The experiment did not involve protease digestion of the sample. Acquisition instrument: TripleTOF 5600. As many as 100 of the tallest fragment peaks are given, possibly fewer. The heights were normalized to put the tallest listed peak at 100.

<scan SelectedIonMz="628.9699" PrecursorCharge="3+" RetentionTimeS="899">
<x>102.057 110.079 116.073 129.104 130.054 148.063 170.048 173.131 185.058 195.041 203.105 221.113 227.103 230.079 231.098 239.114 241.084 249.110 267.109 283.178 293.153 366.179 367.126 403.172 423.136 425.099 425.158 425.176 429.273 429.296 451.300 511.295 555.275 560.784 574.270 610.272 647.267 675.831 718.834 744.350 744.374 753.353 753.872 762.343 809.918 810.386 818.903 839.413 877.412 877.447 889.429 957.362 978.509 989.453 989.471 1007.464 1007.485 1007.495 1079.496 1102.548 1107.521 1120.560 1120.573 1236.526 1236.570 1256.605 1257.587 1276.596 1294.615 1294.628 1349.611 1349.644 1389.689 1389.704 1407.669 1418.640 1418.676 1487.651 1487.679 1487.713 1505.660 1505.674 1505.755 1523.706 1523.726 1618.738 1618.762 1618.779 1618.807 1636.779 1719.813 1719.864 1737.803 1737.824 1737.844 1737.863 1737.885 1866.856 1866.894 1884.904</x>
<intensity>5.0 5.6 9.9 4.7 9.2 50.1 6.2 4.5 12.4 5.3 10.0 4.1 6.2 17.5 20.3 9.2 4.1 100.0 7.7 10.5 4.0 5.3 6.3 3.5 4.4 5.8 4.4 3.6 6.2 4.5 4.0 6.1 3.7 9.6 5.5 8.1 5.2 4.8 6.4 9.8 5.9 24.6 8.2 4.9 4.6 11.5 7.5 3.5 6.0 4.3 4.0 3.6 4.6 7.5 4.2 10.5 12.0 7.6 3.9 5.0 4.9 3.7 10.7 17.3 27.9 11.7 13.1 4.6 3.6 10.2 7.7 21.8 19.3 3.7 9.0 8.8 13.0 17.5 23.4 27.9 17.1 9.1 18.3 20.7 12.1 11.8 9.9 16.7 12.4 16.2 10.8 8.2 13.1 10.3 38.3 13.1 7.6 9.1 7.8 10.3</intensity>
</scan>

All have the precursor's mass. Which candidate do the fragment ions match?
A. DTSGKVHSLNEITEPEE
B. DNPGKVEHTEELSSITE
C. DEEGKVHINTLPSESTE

Option B, DNPGKVEHTEELSSITE.

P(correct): 99%
Peak assignments: imm. E at 102.057, y1 at 148.063, b2 at 230.079, y2-H2O at 231.098, y2 at 249.110, internal PGK at 283.178, internal VEH at 366.179, b4-NH3 at 367.126, internal PGKVE at 511.295, b11-NH3²⁺ at 610.272, b13²⁺ at 718.834, b14-H2O²⁺ at 753.353, b14²⁺ at 762.343, b15-NH3²⁺ at 810.386, b15²⁺ at 818.903, b8 at 877.412, y8-H2O at 889.429, b10 at 1107.521, b11 at 1236.570, b12 at 1349.644, b13-H2O at 1418.640, b14-H2O at 1505.674, b14 at 1523.706, b15-H2O at 1618.779, b15 at 1636.779, b16-H2O at 1719.813, b16 at 1737.824, prec at 1884.904